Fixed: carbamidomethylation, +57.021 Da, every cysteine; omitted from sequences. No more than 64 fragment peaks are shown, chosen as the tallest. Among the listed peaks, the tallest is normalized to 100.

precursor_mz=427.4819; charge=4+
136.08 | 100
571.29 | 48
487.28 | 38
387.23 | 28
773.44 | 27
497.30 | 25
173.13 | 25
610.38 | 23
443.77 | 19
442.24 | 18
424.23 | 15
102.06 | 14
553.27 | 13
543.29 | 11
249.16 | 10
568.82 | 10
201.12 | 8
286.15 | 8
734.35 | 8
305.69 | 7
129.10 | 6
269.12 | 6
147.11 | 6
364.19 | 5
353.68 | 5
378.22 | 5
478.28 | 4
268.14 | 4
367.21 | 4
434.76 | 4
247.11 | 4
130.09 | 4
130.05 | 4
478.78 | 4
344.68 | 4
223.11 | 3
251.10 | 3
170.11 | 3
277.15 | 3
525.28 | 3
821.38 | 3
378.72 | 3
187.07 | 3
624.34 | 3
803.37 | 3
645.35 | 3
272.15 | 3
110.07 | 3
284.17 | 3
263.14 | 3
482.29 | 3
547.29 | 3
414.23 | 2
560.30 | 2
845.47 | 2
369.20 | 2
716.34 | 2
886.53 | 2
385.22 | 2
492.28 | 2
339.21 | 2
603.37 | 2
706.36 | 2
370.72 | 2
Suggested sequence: ERVGEYSLYIGRHK - almost certain, 99%
Mods: none; Calculated monoisotopic mass: 1705.8900 Da; Intensity explained: 89%; Neutral mass: 1705.898 Da
Marked peaks: Y immonium = 136.08, b5 = 571.29, y8^2 = 487.28, y6^2 = 387.23, y6 = 773.44, y4 = 497.30, int SL-28 = 173.13, y5 = 610.38, y7^2 = 443.77, b4 = 442.24, b4-18 = 424.23, a1 = 102.06, b5-18 = 553.27, a5 = 543.29, int LY-28 = 249.16, y9^2 = 568.82, int SL = 201.12, b2 = 286.15, b6 = 734.35, y5^2 = 305.69, y1-18 = 129.10, b2-17 = 269.12, y1 = 147.11, int YSL = 364.19, y8-18^2 = 478.28, b2-18 = 268.14, b3-18 = 367.21, y1-17 = 130.09, int YS-28 = 223.11, int YS = 251.10, int LY = 277.15, b7 = 821.38, y6-17^2 = 378.72, int GE = 187.07, y10-18^2 = 624.34, b7-18 = 803.37, H immonium = 110.07, y2 = 284.17, y9-17^2 = 560.30, b6-18 = 716.34, y7 = 886.53, b3 = 385.22, a6 = 706.36

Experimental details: The analysed material came from Homo sapiens. Proteolytic enzyme: trypsin. Which fragmentation method? HCD.